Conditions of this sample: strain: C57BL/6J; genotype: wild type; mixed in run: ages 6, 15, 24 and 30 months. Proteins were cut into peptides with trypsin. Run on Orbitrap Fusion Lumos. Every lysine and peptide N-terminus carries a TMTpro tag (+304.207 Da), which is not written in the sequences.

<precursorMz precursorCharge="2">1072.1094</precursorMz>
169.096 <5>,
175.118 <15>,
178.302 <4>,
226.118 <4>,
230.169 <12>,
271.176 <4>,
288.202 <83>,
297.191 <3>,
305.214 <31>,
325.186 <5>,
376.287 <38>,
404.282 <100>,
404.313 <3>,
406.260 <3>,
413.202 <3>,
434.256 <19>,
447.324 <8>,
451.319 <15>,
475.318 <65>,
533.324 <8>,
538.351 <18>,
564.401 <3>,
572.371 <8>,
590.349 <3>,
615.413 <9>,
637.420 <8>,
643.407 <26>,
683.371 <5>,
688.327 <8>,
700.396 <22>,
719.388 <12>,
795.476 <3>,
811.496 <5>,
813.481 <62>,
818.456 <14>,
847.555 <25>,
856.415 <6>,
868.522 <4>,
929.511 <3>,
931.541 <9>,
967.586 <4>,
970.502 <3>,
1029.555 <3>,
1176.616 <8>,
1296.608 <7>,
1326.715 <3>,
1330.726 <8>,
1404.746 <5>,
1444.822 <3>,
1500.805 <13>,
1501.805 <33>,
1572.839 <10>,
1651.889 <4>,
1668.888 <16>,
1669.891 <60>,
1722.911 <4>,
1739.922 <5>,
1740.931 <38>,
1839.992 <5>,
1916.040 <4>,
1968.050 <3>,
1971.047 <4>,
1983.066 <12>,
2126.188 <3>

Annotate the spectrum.
175.118 (y1+ +R), 288.202 (y2+ +I), 700.396 (y6+), 813.481 (y7+ +I), 1029.555 (y9+ +TD), 1176.616 (y10+ +F), 1500.805 (y14+), 1668.888 (y16+ +PA), 1739.922 (y17+ +A), 404.282 (b1+ +V), 475.318 (b2+ +A), 572.371 (b3+ +P), 643.407 (b4+ +A), 811.496 (b6+ +PA), 868.522 (b7+ +G), 967.586 (b8+ +V), 1330.726 (b11+ +FTD), 271.176 (y2-NH3+), 683.371 (y6-NH3+), 795.476 (y7-H2O+), 1722.911 (y17-NH3+), 376.287 (a1+), 447.324 (a2+), 615.413 (a4+), 169.096 (int AP), 226.118 (int PAG), 325.186 (int PAGV), 413.202 (int PISN(deam)), 305.214 (tag ion)

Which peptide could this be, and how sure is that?
VAPAPAGVFTDIPISN(deam)IR [firm]

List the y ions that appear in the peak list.
y1, y2, y6, y7, y9, y10, y14, y16 and y17.